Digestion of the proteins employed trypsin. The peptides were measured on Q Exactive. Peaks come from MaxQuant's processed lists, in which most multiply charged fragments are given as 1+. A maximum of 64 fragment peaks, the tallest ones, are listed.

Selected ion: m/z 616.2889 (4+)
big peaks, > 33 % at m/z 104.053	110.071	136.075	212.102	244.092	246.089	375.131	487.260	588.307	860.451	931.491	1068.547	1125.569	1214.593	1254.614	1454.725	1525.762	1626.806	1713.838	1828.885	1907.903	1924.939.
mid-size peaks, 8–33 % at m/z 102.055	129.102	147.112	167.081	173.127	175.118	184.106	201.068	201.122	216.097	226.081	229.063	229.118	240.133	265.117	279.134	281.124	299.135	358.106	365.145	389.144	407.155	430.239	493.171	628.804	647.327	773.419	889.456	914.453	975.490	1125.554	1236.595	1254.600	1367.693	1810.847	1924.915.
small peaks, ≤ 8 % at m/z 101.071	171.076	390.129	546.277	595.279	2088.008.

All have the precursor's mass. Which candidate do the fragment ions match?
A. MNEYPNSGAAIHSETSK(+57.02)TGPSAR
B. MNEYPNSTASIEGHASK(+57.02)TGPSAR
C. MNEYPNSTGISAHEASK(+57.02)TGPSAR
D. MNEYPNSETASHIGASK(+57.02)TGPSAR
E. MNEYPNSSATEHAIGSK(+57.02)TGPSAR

The answer is B. Ion types: b and y; matched: 13 for A, 20 for B, 15 for C, 14 for D and 14 for E.

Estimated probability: 90%
Peak assignments: {"imm E": 102.06, "imm M": 104.05, "imm H": 110.07, "imm Y": 136.08, "internal SI-CO": 173.13, "y1": 175.12, "internal PN-CO": 184.11, "internal SI": 201.12, "internal PN": 212.10, "internal NE-CO": 216.10, "internal NE-H2O": 226.08, "b2-NH3": 229.06, "internal NE": 244.09, "b2": 246.09, "internal PNS-H2O": 281.12, "internal PNS": 299.14, "b3-NH3": 358.11, "b3": 375.13, "internal NEY-H2O": 389.14, "internal NEY": 407.16, "y4": 430.24, "y5": 487.26, "y6": 588.31, "y7": 773.42, "y8": 860.45, "y18++": 914.45, "y9": 931.49, "y10": 1068.55, "y11": 1125.57, "y12-H2O": 1236.60, "y12": 1254.61, "y13": 1367.69, "y14": 1454.73, "y15": 1525.76, "y16": 1626.81, "y17": 1713.84, "y18-NH3": 1810.85, "y19-NH3": 1907.90, "y19": 1924.94, "y20": 2088.01}